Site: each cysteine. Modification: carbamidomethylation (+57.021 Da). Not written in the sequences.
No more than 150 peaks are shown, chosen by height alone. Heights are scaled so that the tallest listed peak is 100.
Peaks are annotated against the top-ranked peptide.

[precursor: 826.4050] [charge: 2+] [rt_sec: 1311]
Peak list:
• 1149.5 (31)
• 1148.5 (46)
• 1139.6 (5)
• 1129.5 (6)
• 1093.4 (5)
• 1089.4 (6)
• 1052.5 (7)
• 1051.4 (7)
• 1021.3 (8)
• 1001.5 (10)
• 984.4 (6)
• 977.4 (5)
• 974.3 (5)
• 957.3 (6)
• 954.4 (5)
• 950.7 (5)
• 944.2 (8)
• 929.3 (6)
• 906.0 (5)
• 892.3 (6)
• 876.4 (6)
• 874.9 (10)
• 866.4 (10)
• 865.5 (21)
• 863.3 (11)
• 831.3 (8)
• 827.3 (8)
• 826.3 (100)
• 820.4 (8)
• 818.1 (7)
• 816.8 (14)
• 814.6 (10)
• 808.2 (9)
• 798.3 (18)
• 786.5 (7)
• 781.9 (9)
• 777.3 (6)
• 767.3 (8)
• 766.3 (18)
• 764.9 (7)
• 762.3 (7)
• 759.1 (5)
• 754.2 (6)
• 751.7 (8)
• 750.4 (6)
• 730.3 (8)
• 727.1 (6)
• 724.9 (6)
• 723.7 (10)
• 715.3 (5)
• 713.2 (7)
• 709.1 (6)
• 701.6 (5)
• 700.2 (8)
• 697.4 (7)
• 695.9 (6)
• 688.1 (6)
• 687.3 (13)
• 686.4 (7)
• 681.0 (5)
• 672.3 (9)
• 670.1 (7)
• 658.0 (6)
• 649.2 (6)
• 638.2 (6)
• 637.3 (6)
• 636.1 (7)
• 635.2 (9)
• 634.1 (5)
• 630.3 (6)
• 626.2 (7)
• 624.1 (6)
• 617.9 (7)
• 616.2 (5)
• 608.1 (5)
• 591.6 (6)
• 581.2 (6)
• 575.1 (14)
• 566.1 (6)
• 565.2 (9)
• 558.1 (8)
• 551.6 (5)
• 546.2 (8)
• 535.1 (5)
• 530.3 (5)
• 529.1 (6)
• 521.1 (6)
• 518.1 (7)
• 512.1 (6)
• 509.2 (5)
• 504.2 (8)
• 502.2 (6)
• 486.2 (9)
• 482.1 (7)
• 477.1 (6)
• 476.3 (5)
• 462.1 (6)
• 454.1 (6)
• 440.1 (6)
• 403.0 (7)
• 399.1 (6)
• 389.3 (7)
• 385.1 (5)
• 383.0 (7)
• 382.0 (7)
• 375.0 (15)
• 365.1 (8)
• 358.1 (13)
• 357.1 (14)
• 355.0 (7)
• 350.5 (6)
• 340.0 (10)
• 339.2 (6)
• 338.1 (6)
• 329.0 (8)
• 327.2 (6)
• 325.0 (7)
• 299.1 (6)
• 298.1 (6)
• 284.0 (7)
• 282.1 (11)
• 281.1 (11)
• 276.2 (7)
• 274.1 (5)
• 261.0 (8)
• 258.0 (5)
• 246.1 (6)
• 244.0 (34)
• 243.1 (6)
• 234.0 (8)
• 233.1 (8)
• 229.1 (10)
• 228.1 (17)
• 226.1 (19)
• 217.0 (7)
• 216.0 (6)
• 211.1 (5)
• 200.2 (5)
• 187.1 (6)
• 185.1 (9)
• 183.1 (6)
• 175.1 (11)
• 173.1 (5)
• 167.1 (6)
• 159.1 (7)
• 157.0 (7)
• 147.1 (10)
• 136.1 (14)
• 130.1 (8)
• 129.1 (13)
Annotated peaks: {"147.1": "y1 +K", "246.1": "y2 +V", "546.2": "y5 +NSV", "766.3": "y7 +GY", "865.5": "y8 +V", "1051.4": "y10 +SV", "1148.5": "y11 +P", "575.1": "y11(2+)", "244.0": "b2 +EN", "375.0": "b3 +M", "504.2": "b4 +E", "129.1": "y1-H2O", "228.1": "y2-H2O", "327.2": "y3-H2O", "226.1": "b2-H2O", "357.1": "b3-H2O", "1089.4": "b10-NH3", "216.0": "a2", "136.1": "immonium Y", "767.3": "y7 13C", "866.4": "y8 13C", "1149.5": "y11 13C"}
Proposed peptides: {"ENMEPSVVGYNSVVK": "confident"}
Formula: C71H114N18O25S; Calculated monoisotopic mass: 1650.7923 Da; Precursor mass error: +1.9 ppm; Cleavages seen: 9 of 14; Protein: Tiggrin (Tig, Q9VMD9); Organism: Drosophila melanogaster; Order taken from the database: E1-N2, S6-V7, G9-Y10, N11-V13

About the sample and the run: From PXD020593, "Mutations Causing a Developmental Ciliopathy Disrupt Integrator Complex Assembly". Species in the dataset: Drosophila melanogaster and Homo sapiens. Experimental condition: strain: S2. Digestion of the proteins employed trypsin. Recorded on Orbitrap Fusion. Low-resolution MS/MS; allow 0.5 m/z on fragment masses.